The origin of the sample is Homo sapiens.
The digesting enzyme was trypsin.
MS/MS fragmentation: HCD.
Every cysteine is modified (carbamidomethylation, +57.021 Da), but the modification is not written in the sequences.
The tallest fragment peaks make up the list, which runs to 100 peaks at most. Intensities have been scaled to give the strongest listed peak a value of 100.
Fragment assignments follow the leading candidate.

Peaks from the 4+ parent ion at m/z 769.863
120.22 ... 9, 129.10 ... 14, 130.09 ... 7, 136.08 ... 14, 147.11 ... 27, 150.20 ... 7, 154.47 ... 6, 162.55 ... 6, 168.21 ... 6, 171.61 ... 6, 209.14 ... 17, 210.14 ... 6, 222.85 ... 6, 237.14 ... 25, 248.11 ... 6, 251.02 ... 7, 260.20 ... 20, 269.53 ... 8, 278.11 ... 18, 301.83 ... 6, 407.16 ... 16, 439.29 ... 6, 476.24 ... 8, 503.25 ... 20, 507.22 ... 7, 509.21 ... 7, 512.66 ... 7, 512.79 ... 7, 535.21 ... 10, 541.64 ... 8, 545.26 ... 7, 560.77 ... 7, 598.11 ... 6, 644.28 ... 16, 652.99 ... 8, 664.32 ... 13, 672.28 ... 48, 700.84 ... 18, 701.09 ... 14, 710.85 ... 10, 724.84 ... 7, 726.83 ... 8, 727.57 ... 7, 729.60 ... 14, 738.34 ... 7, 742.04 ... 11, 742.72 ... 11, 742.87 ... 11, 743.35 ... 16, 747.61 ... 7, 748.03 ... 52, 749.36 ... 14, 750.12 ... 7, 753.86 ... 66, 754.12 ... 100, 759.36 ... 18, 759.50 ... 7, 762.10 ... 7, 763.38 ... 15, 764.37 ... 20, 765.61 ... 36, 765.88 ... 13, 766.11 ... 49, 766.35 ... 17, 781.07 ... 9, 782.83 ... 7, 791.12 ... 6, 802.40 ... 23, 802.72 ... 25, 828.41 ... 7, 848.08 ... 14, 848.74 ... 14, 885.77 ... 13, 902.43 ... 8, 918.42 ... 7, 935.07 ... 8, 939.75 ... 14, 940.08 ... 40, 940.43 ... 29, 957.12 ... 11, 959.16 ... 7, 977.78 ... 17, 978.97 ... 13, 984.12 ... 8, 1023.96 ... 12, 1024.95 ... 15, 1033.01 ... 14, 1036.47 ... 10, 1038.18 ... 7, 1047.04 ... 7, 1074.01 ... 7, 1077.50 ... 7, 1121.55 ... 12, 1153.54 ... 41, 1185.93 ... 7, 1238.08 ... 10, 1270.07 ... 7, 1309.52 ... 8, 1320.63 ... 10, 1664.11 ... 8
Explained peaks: 129.10 [y1-H2O], 130.09 [y1-NH3], 136.08 [immonium Y], 147.11 [y1], 260.20 [y2], 278.11 [b2], 407.16 [b3], 503.25 [y8++], 507.22 [a4], 509.21 [internal NEQH], 535.21 [b4], 560.77 [y9++], 644.28 [a5], 652.99 [b18+++], 672.28 [b5], 738.34 [y13-NH3++], 753.86 [precursor-CH4SO++++], 754.12 [precursor-CH4SO++++ isotope], 765.61 [precursor-NH3++++], 802.40 [y22+++], 848.08 [y23+++], 902.43 [y16-NH3++], 939.75 [b25+++], 940.08 [b25+++ isotope], 978.97 [b18++], 1033.01 [y18++], 1036.47 [b19++], 1121.55 [y21-CH4SO++], 1153.54 [y21++]
Peptide: YNEQHVPGSPFTARVTGDDSM[Oxidation]RMSHLK 50%; else YNEQHVPGSPFTARVTGDDSMRM[Oxidation]SHLK 40%
Source protein: Filamin-A (FLNA, P21333)
Residues: 1938-1964
Taxon: Homo sapiens